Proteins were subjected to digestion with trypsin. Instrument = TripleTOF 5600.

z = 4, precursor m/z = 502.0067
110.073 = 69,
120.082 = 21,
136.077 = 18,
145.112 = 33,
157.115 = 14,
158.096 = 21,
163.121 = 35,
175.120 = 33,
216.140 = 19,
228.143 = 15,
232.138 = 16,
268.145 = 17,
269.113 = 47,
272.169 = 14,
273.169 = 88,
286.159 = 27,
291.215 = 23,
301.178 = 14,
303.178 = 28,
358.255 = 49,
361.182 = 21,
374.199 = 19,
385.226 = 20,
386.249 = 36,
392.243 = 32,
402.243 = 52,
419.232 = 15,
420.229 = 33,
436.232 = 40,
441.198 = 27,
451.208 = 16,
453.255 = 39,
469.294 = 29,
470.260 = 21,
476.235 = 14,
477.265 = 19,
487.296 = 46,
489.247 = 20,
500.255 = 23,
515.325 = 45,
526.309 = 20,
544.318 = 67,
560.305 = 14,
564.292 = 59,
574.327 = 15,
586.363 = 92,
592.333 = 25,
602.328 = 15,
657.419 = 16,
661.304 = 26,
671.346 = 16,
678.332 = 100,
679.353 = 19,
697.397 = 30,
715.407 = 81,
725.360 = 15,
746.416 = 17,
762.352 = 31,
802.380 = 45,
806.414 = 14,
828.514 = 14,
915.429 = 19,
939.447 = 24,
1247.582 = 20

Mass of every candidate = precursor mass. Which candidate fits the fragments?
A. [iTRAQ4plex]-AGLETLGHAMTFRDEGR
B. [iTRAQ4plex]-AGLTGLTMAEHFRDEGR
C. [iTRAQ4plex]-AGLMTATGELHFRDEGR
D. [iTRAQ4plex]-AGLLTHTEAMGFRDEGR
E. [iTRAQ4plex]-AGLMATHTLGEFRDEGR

B fits best. Totals of matched b and y ions: 5 for A, 8 for B, 5 for C, 5 for D and 5 for E.

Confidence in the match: 99%
Matched peaks:
- y_1, 175.120
- y_2, 232.138
- y_3, 361.182
- y_10, 1247.582
- b_2, 273.169
- b_3, 386.249
- b_4, 487.296
- b_5, 544.318
- y_6-17, 762.352
- b_4-18, 469.294
- b_5-18, 526.309
- a_3, 358.255
- imm. H, 110.073
- imm. F, 120.082